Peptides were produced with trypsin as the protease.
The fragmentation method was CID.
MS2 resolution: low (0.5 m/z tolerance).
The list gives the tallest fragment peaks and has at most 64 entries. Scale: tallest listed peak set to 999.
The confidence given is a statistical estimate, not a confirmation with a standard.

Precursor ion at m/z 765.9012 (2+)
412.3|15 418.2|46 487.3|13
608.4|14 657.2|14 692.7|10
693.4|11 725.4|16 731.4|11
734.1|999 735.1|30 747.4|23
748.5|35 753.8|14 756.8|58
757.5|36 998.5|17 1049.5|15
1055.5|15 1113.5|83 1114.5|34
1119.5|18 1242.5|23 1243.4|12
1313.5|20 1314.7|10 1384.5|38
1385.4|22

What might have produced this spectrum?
{"AAIRPVAM[+15.9949]TADEAAK": 0.99}

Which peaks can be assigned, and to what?
418.2 -> y4, 998.5 -> b10, 1113.5 -> b11, 1242.5 -> b12, 1384.5 -> b14, 756.8 -> precursor-H2O++, 1114.5 -> b11 isotope, 1243.4 -> b12 isotope, 1385.4 -> b14 isotope

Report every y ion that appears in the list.
y4.